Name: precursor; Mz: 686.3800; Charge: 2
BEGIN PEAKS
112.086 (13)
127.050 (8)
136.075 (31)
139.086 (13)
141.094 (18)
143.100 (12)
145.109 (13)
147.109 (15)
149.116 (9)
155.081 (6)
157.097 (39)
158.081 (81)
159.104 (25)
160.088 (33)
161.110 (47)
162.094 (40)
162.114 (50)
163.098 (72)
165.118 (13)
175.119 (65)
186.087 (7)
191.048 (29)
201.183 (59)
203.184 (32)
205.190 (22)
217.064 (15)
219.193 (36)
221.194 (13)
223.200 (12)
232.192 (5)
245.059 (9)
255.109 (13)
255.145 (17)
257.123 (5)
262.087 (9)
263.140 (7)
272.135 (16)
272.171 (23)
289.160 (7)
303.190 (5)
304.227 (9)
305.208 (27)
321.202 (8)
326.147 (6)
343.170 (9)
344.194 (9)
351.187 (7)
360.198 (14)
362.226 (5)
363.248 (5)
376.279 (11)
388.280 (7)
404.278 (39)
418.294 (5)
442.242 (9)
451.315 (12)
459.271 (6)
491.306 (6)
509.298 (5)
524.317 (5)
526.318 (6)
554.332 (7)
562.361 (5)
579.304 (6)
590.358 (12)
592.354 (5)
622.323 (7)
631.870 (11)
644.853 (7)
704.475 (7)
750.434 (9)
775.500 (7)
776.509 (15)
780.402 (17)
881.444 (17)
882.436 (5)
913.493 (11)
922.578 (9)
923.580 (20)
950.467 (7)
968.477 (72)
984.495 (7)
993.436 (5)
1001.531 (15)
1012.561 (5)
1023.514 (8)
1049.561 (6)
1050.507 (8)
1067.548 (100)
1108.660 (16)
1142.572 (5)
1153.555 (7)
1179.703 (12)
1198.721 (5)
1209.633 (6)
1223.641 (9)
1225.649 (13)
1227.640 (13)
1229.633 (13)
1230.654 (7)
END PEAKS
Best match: (+304.21)-VSTGTYVANR (prob. 99%)
PTMs: an iTRAQ 8-plex tag on the N-terminus; Formula: C52[13C]7H98N17[15N]O19; Monoisotopic mass: 1370.7461 Da; Explained intensity: 22%; Bonds covered: 8 of 9; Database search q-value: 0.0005; Taxon: Phaeodactylum tricornutum; Neutral mass: 1370.745 Da; Residues whose order the peaks leave open: G4-T5
Labelled peaks: y1 = 175.119; y2 = 289.160; y3 = 360.198; y4 = 459.271; y5 = 622.323; y7 = 780.402; y8 = 881.444; y9 = 968.477; b1 = 404.278; b2 = 491.306; b3 = 592.354; b5 = 750.434; b6 = 913.493; b7 = 1012.561; y2-NH3 = 272.135; y3-NH3 = 343.170; y4-NH3 = 442.242; y9-H2O = 950.467; a1 = 376.279; imm(R-NH3) = 112.086; imm(Y) = 136.075

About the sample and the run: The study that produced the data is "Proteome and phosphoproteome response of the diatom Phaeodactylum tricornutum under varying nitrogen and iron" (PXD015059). The sample derives from Phaeodactylum tricornutum. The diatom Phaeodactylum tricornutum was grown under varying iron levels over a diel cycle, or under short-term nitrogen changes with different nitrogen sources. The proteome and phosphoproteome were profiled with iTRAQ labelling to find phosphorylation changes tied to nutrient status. Recorded for this sample: material: cells. The sample was digested using trypsin. Acquired on LTQ Orbitrap Velos.